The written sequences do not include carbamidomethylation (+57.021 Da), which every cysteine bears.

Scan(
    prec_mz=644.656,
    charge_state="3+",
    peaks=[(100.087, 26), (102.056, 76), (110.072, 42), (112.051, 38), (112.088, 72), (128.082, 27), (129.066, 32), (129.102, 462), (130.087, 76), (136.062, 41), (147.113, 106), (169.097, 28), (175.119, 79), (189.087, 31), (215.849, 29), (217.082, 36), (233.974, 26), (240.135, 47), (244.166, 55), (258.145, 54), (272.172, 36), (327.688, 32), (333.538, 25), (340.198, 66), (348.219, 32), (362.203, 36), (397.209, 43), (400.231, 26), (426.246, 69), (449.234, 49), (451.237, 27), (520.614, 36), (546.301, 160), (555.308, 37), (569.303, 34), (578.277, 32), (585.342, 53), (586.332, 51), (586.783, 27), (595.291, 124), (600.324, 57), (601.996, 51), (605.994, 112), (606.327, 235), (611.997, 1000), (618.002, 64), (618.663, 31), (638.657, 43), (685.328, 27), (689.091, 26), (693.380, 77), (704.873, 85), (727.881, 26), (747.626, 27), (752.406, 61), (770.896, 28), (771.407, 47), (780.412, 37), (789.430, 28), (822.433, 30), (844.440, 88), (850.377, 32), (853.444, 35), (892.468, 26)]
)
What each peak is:
- immonium E, 102.056
- immonium R-NH3, 112.088
- y(1)-H2O, 129.102
- y(1)-NH3, 130.087
- y(1), 147.113
- internal-ST, 189.087
- internal-SE, 217.082
- y(2)-NH3, 258.145
- b(3)-NH3, 340.198
- b(6)-H3PO4^2, 348.219
- y(3), 362.203
- b(6)^2, 397.209
- b(4)-H3PO4, 426.246
- y(4), 449.234
- y(5), 578.277
- b(11)-H3PO4^2, 585.342
- prec-H3PO4^3, 611.997
- prec-H2O^3, 638.657
- b(13)-H3PO4^2, 693.380
- y(13)^2, 704.873
- b(15)-H3PO4^2, 780.412
- b(16)-H3PO4^2, 844.440
Leading candidate: RLSS(ph)LRASTSKSESSQK
Estimated probability: 0.65
Other candidates: RLS(ph)SLRASTSKSESSQK, probability 0.20; something unlisted, probability 0.15
Too few site-determining ions to place the modification firmly.
Source protein: Small ribosomal subunit protein eS6 (RPS6, P62753) | Neutral mass: 1930.946 Da

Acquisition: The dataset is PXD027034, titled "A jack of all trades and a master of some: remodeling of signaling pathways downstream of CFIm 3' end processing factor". Source species: Homo sapiens. Sample details: material: cultured cells (cell line). The instrument used was Q Exactive HF.